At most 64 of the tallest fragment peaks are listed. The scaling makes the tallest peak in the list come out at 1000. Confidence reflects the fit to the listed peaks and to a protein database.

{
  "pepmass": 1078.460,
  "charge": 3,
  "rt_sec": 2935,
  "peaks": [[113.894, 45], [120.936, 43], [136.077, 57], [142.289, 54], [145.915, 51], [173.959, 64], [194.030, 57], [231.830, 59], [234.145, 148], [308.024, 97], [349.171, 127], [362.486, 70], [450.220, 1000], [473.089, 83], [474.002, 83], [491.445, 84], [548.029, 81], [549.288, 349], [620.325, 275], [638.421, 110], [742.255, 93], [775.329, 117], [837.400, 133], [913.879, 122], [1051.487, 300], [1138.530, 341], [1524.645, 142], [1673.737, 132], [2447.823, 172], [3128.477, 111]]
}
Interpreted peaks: 234.145 [y2 +SK], 349.171 [y3 +D], 450.220 [y4 +T], 549.288 [y5 +V], 620.325 [y6 +A], 1051.487 [y10], 1138.530 [y11 +S]
Candidate: TTSEDNEVFGEADANQNN(deam)GTSSQDTAVTDSK
ID confidence: long shot
Other candidates: TTSEDNEVFGEADANQNNGTSSQDTAVTDSK picked at isotope +1 (long shot); TTSEDNEVFGEADANQN(deam)NGTSSQDTAVTDSK (long shot); TTSEDN(deam)EVFGEADANQNNGTSSQDTAVTDSK (long shot)

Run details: The sample analysed here came from Homo sapiens. The proteins were cleaved with trypsin. Precursors were fragmented using HCD.